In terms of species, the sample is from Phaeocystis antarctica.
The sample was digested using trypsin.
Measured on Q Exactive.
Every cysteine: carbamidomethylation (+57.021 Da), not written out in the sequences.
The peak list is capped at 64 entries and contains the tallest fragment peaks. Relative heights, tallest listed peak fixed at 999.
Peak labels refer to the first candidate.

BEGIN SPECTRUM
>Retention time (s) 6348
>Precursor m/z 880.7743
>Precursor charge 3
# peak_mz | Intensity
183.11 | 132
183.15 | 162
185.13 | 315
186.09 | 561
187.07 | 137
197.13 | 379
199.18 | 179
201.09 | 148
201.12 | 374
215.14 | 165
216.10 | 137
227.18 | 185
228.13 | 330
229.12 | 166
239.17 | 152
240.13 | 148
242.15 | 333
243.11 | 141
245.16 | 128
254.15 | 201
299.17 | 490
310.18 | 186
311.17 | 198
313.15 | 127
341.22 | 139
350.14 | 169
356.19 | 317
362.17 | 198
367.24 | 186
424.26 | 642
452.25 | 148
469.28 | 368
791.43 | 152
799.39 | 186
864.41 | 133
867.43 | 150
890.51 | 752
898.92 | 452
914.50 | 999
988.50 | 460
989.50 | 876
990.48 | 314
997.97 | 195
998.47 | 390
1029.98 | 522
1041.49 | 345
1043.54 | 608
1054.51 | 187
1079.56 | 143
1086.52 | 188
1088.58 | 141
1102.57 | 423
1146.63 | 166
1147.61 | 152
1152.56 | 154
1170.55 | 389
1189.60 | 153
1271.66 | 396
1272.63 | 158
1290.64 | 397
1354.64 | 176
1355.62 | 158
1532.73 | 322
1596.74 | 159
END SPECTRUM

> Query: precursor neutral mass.
The calculation (m/z − 1.00728) × 3 returns 2639.301 Da.

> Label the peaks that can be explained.
228.13 b3 | 299.17 internal-LGQ | 310.18 y2 | 350.14 internal-FDS | 356.19 b4 | 452.25 b5-NH3 | 469.28 b5 | 791.43 y6 | 890.51 y7 | 898.92 y15 2+ | 988.50 y8-NH3 | 997.97 y17-CH4SO 2+ | 998.47 y17-CH4SO 2+ M+1 | 1029.98 y17 2+ | 1054.51 y18-CH4SO 2+ | 1086.52 y18 2+ | 1088.58 y9-CH4SO | 1152.56 y9 | 1354.64 y11 | 1532.73 y13-CH4SO | 1596.74 y13

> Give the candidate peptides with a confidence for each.
1. GLGQLIFDSINQSDM[Oxidation]DVRPDLYK: 99%

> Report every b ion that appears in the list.
b3, b4 and b5.

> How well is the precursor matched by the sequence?
Error in ppm: +4.1 (calculated m/z 880.7706).

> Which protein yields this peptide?
Actin-related protein 2 (PANT1444_LOCUS11804, A0A7S0ES19), residues 273 to 295.

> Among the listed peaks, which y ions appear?
y2, y6, y7, y9, y11, y13, y15, y17 and y18.